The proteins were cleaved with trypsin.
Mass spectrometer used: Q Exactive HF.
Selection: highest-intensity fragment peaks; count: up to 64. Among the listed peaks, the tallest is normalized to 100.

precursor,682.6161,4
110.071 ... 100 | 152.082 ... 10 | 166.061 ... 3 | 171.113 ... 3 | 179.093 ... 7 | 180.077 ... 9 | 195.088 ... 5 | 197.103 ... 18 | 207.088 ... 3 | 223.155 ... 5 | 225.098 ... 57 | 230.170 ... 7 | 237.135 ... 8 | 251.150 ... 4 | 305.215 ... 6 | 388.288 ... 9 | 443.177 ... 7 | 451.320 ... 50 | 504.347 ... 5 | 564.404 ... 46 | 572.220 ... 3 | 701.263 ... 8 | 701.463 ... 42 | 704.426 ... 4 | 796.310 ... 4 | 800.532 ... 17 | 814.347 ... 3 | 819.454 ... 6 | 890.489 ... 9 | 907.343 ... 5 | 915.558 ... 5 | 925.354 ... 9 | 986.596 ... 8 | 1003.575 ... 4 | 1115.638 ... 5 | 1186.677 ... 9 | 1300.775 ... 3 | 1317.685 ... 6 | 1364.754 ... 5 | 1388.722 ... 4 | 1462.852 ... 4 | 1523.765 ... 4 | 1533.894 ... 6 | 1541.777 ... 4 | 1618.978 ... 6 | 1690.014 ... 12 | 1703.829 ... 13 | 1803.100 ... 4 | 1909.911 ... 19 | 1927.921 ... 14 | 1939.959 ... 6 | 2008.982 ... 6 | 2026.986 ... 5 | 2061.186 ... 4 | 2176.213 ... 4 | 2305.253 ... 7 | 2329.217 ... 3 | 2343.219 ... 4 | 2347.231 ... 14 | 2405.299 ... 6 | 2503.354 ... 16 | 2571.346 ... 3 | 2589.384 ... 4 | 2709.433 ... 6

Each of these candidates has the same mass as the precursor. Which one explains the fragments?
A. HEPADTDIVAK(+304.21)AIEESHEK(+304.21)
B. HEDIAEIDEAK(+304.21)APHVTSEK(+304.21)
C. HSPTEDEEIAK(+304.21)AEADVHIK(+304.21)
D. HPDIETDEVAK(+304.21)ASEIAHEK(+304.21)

Best fit: C
For the b and y ions, the match counts are 1 for A, 1 for B, 21 for C and 2 for D.

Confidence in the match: confident
Peaks accounted for: {"110.071": "imm. H", "197.103": "a2+", "207.088": "b2-H2O+", "223.155": "HI-CO internal", "225.098": "b2+", "237.135": "VH internal", "251.150": "HI internal", "305.215": "whole tag", "443.177": "PTED internal", "451.320": "y1+", "504.347": "AK(+304.21) internal", "564.404": "y2+", "572.220": "PTEDE internal", "701.263": "PTEDEE internal", "701.463": "y3+", "704.426": "AK(+304.21)AE internal", "796.310": "b7+", "800.532": "y4+", "907.343": "b8-H2O+", "915.558": "y5+", "925.354": "b8+", "986.596": "y6+", "1115.638": "y7+", "1186.677": "y8+", "1523.765": "b11-H2O+", "1541.777": "b11+", "1618.978": "y9+", "1690.014": "y10+", "1803.100": "y11+", "1909.911": "b15-H2O+", "1927.921": "b15+", "2008.982": "b16-H2O+", "2026.986": "b16+", "2061.186": "y13+", "2176.213": "y14+", "2305.253": "y15+", "2503.354": "y17+"}